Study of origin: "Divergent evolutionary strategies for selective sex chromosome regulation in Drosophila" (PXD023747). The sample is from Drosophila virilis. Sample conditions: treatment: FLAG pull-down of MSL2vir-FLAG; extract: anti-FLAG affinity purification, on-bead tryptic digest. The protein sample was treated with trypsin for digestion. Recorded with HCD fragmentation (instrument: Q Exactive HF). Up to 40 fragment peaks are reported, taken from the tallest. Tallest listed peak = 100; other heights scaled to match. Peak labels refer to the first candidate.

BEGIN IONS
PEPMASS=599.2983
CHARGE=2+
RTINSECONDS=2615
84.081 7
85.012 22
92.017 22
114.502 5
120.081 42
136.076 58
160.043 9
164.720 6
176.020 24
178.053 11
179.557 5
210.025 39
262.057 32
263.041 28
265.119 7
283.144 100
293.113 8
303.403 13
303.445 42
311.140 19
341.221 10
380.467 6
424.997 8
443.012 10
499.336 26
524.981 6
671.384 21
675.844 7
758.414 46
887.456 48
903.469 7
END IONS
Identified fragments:
imm. K-NH3 84.081
imm. F 120.081
imm. Y 136.076
internal YE-CO 265.119
a2 283.144
internal YE 293.113
b2 311.140
y4 499.336
y6 671.384
y7 758.414
y8 887.456
Sequence: FYESGDVPRK
Reliability: 90%
Other candidates: none close
Elemental formula: C54H80N14O17
Monoisotopic mass: 1196.5826 Da
Mass error: -0.5 ppm
Backbone bonds with an ion: 4 of 9
Protein match: Nucleolar protein 56 (Dvir\GJ22835, B4LXU2)
Protein positions: 408-417
Taxon: Drosophila virilis
Precursor neutral mass: 1196.582 Da